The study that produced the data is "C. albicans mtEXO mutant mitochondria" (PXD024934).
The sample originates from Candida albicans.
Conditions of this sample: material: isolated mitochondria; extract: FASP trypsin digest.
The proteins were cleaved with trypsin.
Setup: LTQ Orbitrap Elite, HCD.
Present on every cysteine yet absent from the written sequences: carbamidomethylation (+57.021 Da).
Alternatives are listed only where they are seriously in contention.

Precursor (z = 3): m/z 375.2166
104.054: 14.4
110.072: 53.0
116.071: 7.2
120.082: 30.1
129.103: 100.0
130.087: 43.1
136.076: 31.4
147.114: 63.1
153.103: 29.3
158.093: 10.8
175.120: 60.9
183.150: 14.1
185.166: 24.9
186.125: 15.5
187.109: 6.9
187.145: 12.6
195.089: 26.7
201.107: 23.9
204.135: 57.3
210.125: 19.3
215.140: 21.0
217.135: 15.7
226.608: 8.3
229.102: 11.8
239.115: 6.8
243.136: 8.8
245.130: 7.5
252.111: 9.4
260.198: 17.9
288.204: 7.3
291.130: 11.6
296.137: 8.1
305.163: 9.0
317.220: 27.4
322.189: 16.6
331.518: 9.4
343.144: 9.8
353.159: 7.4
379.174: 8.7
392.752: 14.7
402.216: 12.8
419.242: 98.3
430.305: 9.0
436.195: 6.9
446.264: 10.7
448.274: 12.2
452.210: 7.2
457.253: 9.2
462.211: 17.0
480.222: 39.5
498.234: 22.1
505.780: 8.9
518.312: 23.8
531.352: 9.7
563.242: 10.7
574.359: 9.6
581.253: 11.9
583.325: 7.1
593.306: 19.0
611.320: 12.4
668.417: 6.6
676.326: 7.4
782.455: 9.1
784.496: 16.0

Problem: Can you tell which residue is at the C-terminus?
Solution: K, that is, lysine.

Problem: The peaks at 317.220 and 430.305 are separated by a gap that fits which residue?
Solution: A residue mass of 113.084, that of leucine or isoleucine (L/I), matches the observed gap of 113.085.

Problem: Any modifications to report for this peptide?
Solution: No, none.

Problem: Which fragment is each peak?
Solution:
147.114  y1
204.135  y2
317.220  y3
430.305  y4
531.352  y5
668.417  y6
782.455  y7
457.253  y8^2+
505.780  y9^2+
129.103  y1-18
130.087  y1-17
186.125  y2-18
187.109  y2-17
676.326  b6-18
183.150  a2
343.144  internal PMN
353.159  internal NHT
581.253  internal PMNHT
104.054  Imm-M
110.072  Imm-H

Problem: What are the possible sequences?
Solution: LPMNHTILGK
Probability correct: 0.99

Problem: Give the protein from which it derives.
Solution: 26S proteasome regulatory subunit RPN8 (RPN8, A0A1D8PNA8), residues 228 to 237.